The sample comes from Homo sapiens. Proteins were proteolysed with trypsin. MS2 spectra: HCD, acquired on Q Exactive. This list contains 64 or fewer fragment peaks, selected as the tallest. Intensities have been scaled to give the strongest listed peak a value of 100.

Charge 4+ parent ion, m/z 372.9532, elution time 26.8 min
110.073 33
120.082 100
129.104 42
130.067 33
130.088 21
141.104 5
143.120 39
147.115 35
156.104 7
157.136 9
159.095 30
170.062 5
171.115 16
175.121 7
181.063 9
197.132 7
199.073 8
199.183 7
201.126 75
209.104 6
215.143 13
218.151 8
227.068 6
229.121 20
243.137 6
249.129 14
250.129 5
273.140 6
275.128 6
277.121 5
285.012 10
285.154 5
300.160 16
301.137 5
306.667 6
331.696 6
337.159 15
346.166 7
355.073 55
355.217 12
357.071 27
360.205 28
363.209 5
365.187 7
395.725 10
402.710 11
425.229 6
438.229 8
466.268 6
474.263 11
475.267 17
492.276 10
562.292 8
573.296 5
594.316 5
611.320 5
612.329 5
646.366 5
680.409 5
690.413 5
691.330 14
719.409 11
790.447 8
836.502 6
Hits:
  DIAVNWAGGLHHAK: 99%
Modified residues: none
Elemental formula: C67H101N21O18
Error: +13.6 ppm
Matched intensity: 41%
Cleavages seen: 9 of 13
Organism: Homo sapiens
Specificity: one end was not made by the enzyme
Residues the ladder does not order: D1-I2, V4-W6, G9-L10
Fragment ions: immonium H 110.07 | y1-H2O+ 129.10 | y1-NH3+ 130.09 | y1+ 147.12 | immonium W 159.10 | a2+ 201.13 | y2+ 218.15 | b2+ 229.12 | b3+ 300.16 | y6++ 331.70 | internal HHA 346.17 | y3+ 355.22 | y7++ 360.21 | y8++ 395.73 | y4-H2O+ 474.26 | y4+ 492.28 | y7+ 719.41 | y8+ 790.45